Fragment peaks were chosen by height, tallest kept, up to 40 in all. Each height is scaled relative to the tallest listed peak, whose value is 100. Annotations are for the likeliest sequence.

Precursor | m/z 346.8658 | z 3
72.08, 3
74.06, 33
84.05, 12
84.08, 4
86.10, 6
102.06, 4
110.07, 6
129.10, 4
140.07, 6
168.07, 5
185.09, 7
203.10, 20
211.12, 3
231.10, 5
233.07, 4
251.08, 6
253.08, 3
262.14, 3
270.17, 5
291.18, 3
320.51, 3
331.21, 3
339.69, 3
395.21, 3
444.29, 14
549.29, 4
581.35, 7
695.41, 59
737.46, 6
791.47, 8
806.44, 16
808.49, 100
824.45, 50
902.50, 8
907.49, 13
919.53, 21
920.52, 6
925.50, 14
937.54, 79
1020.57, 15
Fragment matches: {"444.29": "y_4", "581.35": "y_5 +H", "291.18": "y_5²⁺", "737.46": "y_6 +R", "808.49": "y_7 +A", "270.17": "y_7³⁺", "937.54": "y_8 +E", "231.10": "b_2 +TE", "907.49": "b_8", "791.47": "y_7-NH3", "919.53": "y_8-H2O", "920.52": "y_8-NH3", "74.06": "a_1", "203.10": "a_2", "72.08": "V immonium", "84.05": "E-H2O immonium", "86.10": "L/I immonium", "102.06": "E immonium", "110.07": "H immonium"}
Match: TEARHGVRI
Estimated probability: 0.60
Alternative assignments: TEINRRHI 0.20; TEARHRVAV 0.15
More than one sequence is compatible with the scan.
Neutral mass: 1037.576 Da

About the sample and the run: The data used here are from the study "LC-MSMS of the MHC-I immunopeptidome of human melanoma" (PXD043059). Derived from Homo sapiens. Recorded for this sample: extract: MHC class I immunoprecipitated peptides. No protease was added before measurement. For these measurements the instrument was orbitrap.